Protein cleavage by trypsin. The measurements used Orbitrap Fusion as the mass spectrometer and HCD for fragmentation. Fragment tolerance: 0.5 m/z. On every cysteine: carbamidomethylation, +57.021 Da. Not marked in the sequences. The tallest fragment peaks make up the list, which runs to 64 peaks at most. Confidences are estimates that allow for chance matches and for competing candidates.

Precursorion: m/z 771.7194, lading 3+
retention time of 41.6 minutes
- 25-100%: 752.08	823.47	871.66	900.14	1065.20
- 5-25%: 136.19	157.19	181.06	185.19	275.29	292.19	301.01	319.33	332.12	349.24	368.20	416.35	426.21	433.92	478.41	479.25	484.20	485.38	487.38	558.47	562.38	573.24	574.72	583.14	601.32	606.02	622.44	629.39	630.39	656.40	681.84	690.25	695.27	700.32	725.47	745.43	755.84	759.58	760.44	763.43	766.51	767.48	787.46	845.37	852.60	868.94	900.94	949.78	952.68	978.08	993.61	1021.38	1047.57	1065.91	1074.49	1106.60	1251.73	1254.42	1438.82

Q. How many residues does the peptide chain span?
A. 25 residues long.

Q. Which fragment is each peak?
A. [(319.33, "y3 +SGR"), (629.39, "y12++"), (752.08, "y15++ +GTS"), (787.46, "y16++ +A"), (871.66, "y18++ +PA"), (900.14, "y19++ +G"), (978.08, "y21++ +GV"), (1021.38, "y22++ +S"), (1065.20, "y23++ +S"), (185.19, "b2 +AL"), (656.40, "y7-NH3"), (487.38, "a6"), (157.19, "a2 or y1-H2O"), (416.35, "y4 or b5")]

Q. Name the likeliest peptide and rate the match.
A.
1) ALSSGVGPAAGTSLREDAGAEPSGR 0.99